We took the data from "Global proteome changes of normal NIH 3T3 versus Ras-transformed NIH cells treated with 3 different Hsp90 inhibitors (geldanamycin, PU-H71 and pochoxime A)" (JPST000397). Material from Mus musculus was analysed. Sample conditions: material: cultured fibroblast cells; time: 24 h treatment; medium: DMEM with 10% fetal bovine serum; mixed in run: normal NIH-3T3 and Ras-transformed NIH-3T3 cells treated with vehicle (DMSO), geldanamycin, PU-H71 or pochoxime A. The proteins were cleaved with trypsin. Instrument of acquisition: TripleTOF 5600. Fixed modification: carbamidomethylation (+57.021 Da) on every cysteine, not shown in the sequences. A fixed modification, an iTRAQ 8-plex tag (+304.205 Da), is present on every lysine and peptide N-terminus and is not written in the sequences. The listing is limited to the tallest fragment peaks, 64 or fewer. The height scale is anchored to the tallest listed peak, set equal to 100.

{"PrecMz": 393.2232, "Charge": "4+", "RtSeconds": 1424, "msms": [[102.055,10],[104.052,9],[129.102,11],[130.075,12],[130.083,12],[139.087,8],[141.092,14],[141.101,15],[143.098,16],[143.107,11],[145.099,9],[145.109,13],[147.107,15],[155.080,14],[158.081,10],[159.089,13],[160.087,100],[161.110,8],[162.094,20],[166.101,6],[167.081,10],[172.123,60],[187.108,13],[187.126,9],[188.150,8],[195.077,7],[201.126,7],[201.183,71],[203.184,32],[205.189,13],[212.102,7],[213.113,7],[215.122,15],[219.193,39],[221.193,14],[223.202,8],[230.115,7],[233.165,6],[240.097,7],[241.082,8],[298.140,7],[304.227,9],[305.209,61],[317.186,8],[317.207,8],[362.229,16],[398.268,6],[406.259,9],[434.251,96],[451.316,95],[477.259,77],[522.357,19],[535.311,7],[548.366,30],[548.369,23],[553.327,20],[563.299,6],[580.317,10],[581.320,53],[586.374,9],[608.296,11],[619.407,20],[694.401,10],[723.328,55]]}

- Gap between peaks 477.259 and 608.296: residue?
  Measured gap 131.037 versus residue mass 131.040: a match to methionine (M).

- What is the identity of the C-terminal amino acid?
  Lysine (K).

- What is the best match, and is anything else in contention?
  GDMDVTVPK (prob. 99%)

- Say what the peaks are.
  104.052 imm. M
305.209 cleaved tag
362.229 b(1)
451.316 y(1)
477.259 b(2)
548.369 y(2)
608.296 b(3)
723.328 b(4)

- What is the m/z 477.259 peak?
  The peak at m/z 477.259 is assigned to b(2), which represents the first 2 residues (GD), charge 1+.

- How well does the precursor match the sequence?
  m/z calculated: 393.2246. Resulting error: -3.6 ppm.

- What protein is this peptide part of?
  AHNAK nucleoprotein (Ahnak, E9Q616), residues 1210 to 1218.